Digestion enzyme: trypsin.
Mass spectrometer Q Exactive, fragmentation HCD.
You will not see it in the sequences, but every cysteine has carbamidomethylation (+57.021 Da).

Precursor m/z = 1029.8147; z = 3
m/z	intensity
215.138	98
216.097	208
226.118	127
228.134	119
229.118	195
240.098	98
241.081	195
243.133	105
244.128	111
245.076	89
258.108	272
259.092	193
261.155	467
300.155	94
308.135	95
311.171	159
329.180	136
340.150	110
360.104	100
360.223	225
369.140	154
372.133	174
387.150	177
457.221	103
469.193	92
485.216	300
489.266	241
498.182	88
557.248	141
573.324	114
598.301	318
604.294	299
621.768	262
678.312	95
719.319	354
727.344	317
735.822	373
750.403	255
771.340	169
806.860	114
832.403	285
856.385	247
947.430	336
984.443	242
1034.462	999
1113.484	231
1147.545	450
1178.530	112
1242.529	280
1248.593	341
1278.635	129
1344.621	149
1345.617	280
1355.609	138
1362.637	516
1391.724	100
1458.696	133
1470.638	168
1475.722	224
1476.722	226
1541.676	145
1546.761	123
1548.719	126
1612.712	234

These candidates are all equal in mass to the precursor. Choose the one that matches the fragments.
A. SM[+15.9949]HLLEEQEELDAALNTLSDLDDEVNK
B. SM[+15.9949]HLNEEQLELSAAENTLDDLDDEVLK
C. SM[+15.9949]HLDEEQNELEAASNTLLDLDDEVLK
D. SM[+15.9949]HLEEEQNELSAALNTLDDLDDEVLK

Answer: A
In terms of matched b and y ions, the counts are 31 for A, 2 for B, 2 for C and 2 for D.

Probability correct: 99%
Interpreted peaks: 261.155 = y2, 360.223 = y3, 489.266 = y4, 604.294 = y5, 719.319 = y6, 832.403 = y7, 947.430 = y8, 1034.462 = y9, 1147.545 = y10, 1248.593 = y11, 1362.637 = y12, 1475.722 = y13, 1546.761 = y14, 372.133 = b3, 485.216 = b4, 598.301 = b5, 727.344 = b6, 856.385 = b7, 984.443 = b8, 1113.484 = b9, 557.248 = b9 2+, 1242.529 = b10, 621.768 = b10 2+, 1355.609 = b11, 678.312 = b11 2+, 1470.638 = b12, 735.822 = b12 2+, 1541.676 = b13, 771.340 = b13 2+, 1612.712 = b14, 806.860 = b14 2+, 244.128 = y2-NH3, 1344.621 = y12-H2O, 1345.617 = y12-NH3, 1458.696 = y13-NH3, 308.135 = b3-CH4SO, 1178.530 = b10-CH4SO, 1548.719 = b14-CH4SO, 457.221 = a4, 215.138 = internal TL, 216.097 = internal NT, 228.134 = internal LN, 229.118 = internal LD, 240.098 = internal EQ-H2O, 241.081 = internal EE-H2O, 243.133 = internal LE, 245.076 = internal DE, 258.108 = internal EQ, 259.092 = internal EE, 300.155 = internal LDA, 311.171 = internal LNT-H2O, 329.180 = internal LNT, 360.104 = internal DDE, 369.140 = internal EEQ-H2O, 387.150 = internal EEQ, 1476.722 = y13 iso1